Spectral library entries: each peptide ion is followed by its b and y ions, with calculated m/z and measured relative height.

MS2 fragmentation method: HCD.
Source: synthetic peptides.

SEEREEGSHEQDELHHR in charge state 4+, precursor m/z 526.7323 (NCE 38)
175.12 70 y1
217.08 6 b2
225.12 50 y3²⁺
281.66 24 y4²⁺
312.18 100 y2
346.19 9 y5²⁺
400.86 8 y9³⁺
449.24 81 y3
521.22 11 b9²⁺
532.25 16 y8²⁺
562.32 81 y4
585.74 12 b10²⁺
600.78 15 y9²⁺
629.95 16 y15³⁺
631.27 14 b5
649.77 12 b11²⁺
707.28 23 b12²⁺
760.31 22 b6
771.80 25 b13²⁺
806.39 20 y6
817.33 13 b7
904.36 15 b8
934.45 10 y7
1063.49 9 y8

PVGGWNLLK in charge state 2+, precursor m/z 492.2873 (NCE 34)
147.11 29 y1
197.13 30 b2
244.17 6 y4²⁺
254.15 4 b3
260.20 12 y2
311.17 3 b4
373.28 9 y3
487.32 7 y4
497.25 2 b5
611.29 12 b6
673.40 5 y5
724.38 9 b7
730.42 7 y6
787.45 100 y7
886.51 40 y8

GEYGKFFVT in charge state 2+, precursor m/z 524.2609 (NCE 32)
120.07 100 y1
187.07 50 b2
219.13 15 y2
350.13 3 b3
407.16 6 b4
415.20 5 b7²⁺
431.23 4 y7²⁺
513.27 2 y4
535.25 11 b5
641.37 5 y5
682.32 26 b6
698.39 30 y6
829.39 87 b7
861.45 33 y7
928.46 25 b8

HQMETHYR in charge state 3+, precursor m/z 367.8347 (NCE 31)
175.12 69 y1
238.12 64 y3²⁺
266.12 50 b2
288.65 12 y4²⁺
338.18 100 y2
397.17 10 b3
475.24 35 y3
526.21 14 b4
576.29 36 y4
705.33 13 y5

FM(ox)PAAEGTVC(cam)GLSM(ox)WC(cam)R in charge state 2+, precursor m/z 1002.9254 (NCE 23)
175.12 2 y1
295.11 12 b2
335.15 2 y2
463.20 4 b4
521.23 2 y3
534.24 4 b5
663.28 6 b6
668.26 2 y4
755.30 7 y5
855.87 100 y15²⁺
868.38 1 y6
920.42 4 b9
925.40 7 y7
929.39 2 y16²⁺
1085.43 13 y8
1184.50 6 y9
1250.55 3 b12
1342.57 13 y11
1471.61 9 y12
1542.65 6 y13
1710.74 18 y15

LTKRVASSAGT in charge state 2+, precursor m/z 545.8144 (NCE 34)
120.07 100 y1
177.09 58 y2
215.14 14 b2
422.26 22 b8²⁺
438.75 15 y9²⁺
457.77 67 b9²⁺
486.29 94 b10²⁺
489.27 28 y10²⁺
669.44 34 b6
748.39 19 y8
843.50 39 b8
876.49 27 y9
914.54 85 b9
971.56 74 b10

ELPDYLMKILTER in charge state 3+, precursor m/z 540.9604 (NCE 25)
175.12 1 y1
203.11 1 y3²⁺
243.13 7 b2
259.65 1 y4²⁺
304.16 1 y2
316.19 1 y5²⁺
380.24 1 y6²⁺
405.21 5 y3
445.76 3 y7²⁺
502.30 4 y8²⁺
518.29 6 y4
583.83 7 y9²⁺
631.38 3 y5
641.35 9 y10²⁺
689.87 100 y11²⁺
746.42 1 y12²⁺
759.47 1 y6
890.51 1 y7
1003.60 1 y8
1166.66 1 y9
1281.69 1 y10

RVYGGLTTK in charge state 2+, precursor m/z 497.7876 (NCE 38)
147.11 78 y1
248.16 51 y2
256.18 5 b2
267.15 3 b5²⁺
349.21 13 y3
374.21 8 b7²⁺
419.24 4 b3
462.29 2 y4
476.26 12 b4
533.28 100 b5
576.34 2 y6
646.37 78 b6
739.40 4 y7
747.41 40 b7
838.47 3 y8
848.46 12 b8

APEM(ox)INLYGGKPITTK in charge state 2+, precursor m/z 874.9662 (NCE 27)
147.11 10 y1
169.10 11 b2
248.16 18 y2
298.14 14 b3
349.21 44 y3
445.18 35 b4
462.29 4 y4
558.26 40 b5
559.34 100 y5
596.34 3 y11²⁺
644.32 4 b12²⁺
652.88 4 y12²⁺
672.30 22 b6
687.44 7 y6
700.87 4 b13²⁺
726.40 29 y13²⁺
744.46 15 y7
751.39 6 b14²⁺
785.39 32 b7
790.92 23 y14²⁺
801.48 84 y8
801.91 9 b15²⁺
839.45 71 y15²⁺
948.45 24 b8
964.55 91 y9
1005.47 6 b9
1062.49 6 b10
1077.63 34 y10
1190.59 26 b11
1191.67 80 y11
1304.76 28 y12
1400.72 14 b13
1451.79 6 y13
1501.77 5 b14
1580.84 10 y14
1602.82 2 b15

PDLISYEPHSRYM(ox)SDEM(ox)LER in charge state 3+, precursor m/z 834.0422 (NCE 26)
213.09 22 b2
326.17 47 b3
439.26 16 b4
526.29 4 b5
689.35 3 b6
818.39 8 b7
841.87 47 y13²⁺
904.40 3 b15²⁺
906.39 20 y14²⁺
987.92 31 y15²⁺
1031.44 100 y16²⁺
1087.98 25 y17²⁺
1144.52 14 y18²⁺
1202.03 3 y19²⁺